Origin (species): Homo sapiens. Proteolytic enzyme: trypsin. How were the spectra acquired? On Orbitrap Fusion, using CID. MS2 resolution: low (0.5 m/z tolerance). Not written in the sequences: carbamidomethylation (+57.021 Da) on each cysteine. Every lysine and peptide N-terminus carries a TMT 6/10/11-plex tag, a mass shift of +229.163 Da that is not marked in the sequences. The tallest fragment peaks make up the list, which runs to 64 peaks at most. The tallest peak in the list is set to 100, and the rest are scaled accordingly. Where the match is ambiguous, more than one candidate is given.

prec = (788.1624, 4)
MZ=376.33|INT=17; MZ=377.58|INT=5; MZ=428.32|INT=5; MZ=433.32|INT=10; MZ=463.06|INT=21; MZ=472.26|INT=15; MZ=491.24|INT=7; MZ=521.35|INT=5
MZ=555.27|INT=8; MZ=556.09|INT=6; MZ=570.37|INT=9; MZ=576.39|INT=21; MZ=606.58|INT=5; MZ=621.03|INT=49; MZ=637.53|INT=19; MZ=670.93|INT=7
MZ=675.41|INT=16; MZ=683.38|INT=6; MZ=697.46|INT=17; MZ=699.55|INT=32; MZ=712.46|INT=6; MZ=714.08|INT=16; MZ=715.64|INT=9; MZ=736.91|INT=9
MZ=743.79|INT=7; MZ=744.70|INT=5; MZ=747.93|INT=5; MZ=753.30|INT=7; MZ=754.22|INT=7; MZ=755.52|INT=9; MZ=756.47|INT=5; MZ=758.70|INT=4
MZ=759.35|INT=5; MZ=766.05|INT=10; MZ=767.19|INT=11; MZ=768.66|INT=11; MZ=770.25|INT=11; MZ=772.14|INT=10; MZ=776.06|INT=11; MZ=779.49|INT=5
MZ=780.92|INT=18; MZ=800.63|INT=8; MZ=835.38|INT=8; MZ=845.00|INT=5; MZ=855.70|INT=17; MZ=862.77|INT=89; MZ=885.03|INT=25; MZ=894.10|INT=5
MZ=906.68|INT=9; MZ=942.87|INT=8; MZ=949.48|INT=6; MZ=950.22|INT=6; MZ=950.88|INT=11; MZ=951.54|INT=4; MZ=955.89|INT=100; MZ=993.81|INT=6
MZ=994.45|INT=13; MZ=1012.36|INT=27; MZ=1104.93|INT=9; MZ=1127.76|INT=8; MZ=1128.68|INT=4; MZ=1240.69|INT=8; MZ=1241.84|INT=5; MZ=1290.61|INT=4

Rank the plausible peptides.
ELPQGTSGQLWYYGEHLFMLHGK [confident, 99%]

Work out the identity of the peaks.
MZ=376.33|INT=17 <y1>; MZ=377.58|INT=5 <none>; MZ=428.32|INT=5 <none>; MZ=433.32|INT=10 <y2>; MZ=463.06|INT=21 <none>; MZ=472.26|INT=15 <b2>; MZ=491.24|INT=7 <none>; MZ=521.35|INT=5 <none>
MZ=555.27|INT=8 <none>; MZ=556.09|INT=6 <none>; MZ=570.37|INT=9 <y3>; MZ=576.39|INT=21 <none>; MZ=606.58|INT=5 <y8(2+)>; MZ=621.03|INT=49 <b10(2+)>; MZ=637.53|INT=19 <y13(3+)>; MZ=670.93|INT=7 <y9(2+)>
MZ=675.41|INT=16 <y14(3+)>; MZ=683.38|INT=6 <y4>; MZ=697.46|INT=17 <b4>; MZ=699.55|INT=32 <y10(2+)>; MZ=712.46|INT=6 <none>; MZ=714.08|INT=16 <b11(2+)>; MZ=715.64|INT=9 <none>; MZ=736.91|INT=9 <y16(3+)>
MZ=743.79|INT=7 <none>; MZ=744.70|INT=5 <none>; MZ=747.93|INT=5 <none>; MZ=753.30|INT=7 <none>; MZ=754.22|INT=7 <none>; MZ=755.52|INT=9 <none>; MZ=756.47|INT=5 <none>; MZ=758.70|INT=4 <none>
MZ=759.35|INT=5 <none>; MZ=766.05|INT=10 <y17(3+)>; MZ=767.19|INT=11 <none>; MZ=768.66|INT=11 <none>; MZ=770.25|INT=11 <none>; MZ=772.14|INT=10 <y11-H2O(2+)>; MZ=776.06|INT=11 <none>; MZ=779.49|INT=5 <none>
MZ=780.92|INT=18 <y11(2+)>; MZ=800.63|INT=8 <none>; MZ=835.38|INT=8 <none>; MZ=845.00|INT=5 <none>; MZ=855.70|INT=17 <none>; MZ=862.77|INT=89 <y12(2+)>; MZ=885.03|INT=25 <none>; MZ=894.10|INT=5 <none>
MZ=906.68|INT=9 <b21(3+)>; MZ=942.87|INT=8 <none>; MZ=949.48|INT=6 <none>; MZ=950.22|INT=6 <none>; MZ=950.88|INT=11 <none>; MZ=951.54|INT=4 <none>; MZ=955.89|INT=100 <y13(2+)>; MZ=993.81|INT=6 <none>
MZ=994.45|INT=13 <none>; MZ=1012.36|INT=27 <y14(2+)>; MZ=1104.93|INT=9 <y16(2+)>; MZ=1127.76|INT=8 <b9>; MZ=1128.68|INT=4 <b9 M+1>; MZ=1240.69|INT=8 <b10>; MZ=1241.84|INT=5 <b10 M+1>; MZ=1290.61|INT=4 <b20(2+)>

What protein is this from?
Nucleolar protein 11 (NOL11, Q9H8H0), residues 302 to 324.

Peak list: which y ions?
y1, y2, y3, y4, y8, y9, y10, y11, y12, y13, y14, y16 and y17.